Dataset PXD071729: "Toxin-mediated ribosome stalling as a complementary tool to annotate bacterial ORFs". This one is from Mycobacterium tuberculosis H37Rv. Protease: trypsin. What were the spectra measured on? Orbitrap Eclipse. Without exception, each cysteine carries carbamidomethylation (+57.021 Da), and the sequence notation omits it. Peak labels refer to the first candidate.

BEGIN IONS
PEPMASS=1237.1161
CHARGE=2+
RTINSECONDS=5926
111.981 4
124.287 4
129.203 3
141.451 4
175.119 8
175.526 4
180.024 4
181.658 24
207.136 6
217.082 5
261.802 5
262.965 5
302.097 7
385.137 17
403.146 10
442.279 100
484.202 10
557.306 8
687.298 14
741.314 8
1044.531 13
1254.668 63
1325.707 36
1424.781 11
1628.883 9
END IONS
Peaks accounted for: [(175.119, "y1"), (442.279, "y4"), (557.306, "y5"), (1044.531, "y10"), (1254.668, "y12"), (1325.707, "y13"), (1424.781, "y14"), (1628.883, "y16"), (302.097, "b3"), (403.146, "b4"), (687.298, "b7"), (385.137, "b4-H2O"), (484.202, "b5-H2O"), (741.314, "b8-NH3"), (217.082, "int DT")]
ID: DADTVNAASGFVAPLGTSIEDPVAR
Assignment confidence: 90%
PTMs: none | Mass error: +1.8 ppm | Matched intensity: 84% | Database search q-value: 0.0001 | Organism: Mycobacterium tuberculosis